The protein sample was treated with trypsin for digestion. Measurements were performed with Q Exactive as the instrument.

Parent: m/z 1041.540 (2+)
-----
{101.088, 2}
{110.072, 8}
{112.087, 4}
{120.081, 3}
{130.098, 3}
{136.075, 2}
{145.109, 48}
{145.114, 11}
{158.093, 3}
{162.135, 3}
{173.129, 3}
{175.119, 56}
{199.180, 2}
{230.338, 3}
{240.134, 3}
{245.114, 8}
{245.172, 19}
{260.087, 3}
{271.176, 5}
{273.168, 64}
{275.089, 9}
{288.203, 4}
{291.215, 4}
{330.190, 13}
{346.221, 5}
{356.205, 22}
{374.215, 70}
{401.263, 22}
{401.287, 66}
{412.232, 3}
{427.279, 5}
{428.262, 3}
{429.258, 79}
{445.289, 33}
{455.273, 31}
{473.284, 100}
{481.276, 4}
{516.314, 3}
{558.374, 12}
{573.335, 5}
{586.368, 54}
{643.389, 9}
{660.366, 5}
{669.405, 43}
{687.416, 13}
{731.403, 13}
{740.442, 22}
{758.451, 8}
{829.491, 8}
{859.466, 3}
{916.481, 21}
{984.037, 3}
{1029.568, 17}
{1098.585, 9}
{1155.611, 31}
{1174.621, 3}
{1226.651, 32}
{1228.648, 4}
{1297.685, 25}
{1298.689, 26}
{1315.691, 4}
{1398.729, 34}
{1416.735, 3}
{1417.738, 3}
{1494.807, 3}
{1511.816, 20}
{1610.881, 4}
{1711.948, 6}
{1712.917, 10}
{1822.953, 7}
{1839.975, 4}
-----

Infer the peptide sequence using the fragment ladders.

Given a precursor m/z of 1041.540 and a charge of 2+, the neutral mass equals 2081.065 Da.

From the C-terminus, the y series, with water plus one proton (19.018) as its origin:
y1 175.119: +156.101 = R
y2 288.203: +113.084 = L/I
y3 401.287: +113.084 = L/I
y4 516.314: +115.027 = D
y5 573.335: +57.021 = G
y6 660.366: +87.031 = S
y7 731.403: +71.037 = A
y8 859.466: +128.063 = Q
y9 916.481: +57.015 = G
y10 1029.568: +113.087 = L/I
From the last y ion up to MH+: 1052.50 = an unassigned stretch

b ions: N-terminus first, starting mass one proton (1.007):
b1 273.168: +272.161 = Q with the terminal +144.10
b2 374.215: +101.047 = T
b3 473.284: +99.069 = V
b4 586.368: +113.084 = L/I
b5 687.416: +101.048 = T
b6 758.451: +71.035 = A
b7 829.491: +71.040 = A

b 829.491 plus y 1029.568 differs from the neutral mass plus two protons by 224.02 = an unassigned stretch

Putting the steps together: (itraq4)-QTVLTAA[224.02]LGQASGDLLR. This is not a full sequence. L = Leu or Ile.

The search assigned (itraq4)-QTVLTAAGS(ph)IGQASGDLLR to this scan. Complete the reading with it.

224.02 Da is GS(ph), whose residues add up to 224.020.
The peptide's calculated mass is 2081.064 Da.

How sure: almost certain
Assignments: 112.087 (imm(R-NH3)), 145.109 (tag ion), 158.093 (y1-NH3), 175.119 (y1), 245.172 (a1), 260.087 (int(SGD)), 271.176 (y2-NH3), 273.168 (b1), 288.203 (y2), 346.221 (a2), 356.205 (b2-H2O), 374.215 (b2), 401.287 (y3), 445.289 (a3), 455.273 (b3-H2O), 473.284 (b3), 516.314 (y4), 558.374 (a4), 573.335 (y5), 586.368 (b4), 660.366 (y6), 669.405 (b5-H2O), 687.416 (b5), 731.403 (y7), 740.442 (b6-H2O), 758.451 (b6), 829.491 (b7), 859.466 (y8), 916.481 (y9), 1029.568 (y10), 1098.585 (y11-H3PO4), 1155.611 (y12-H3PO4), 1226.651 (y13-H3PO4), 1297.685 (y14-H3PO4), 1298.689 (y14-H3PO4 13C), 1398.729 (y15-H3PO4), 1511.816 (y16-H3PO4), 1610.881 (y17-H3PO4), 1711.948 (y18-H3PO4)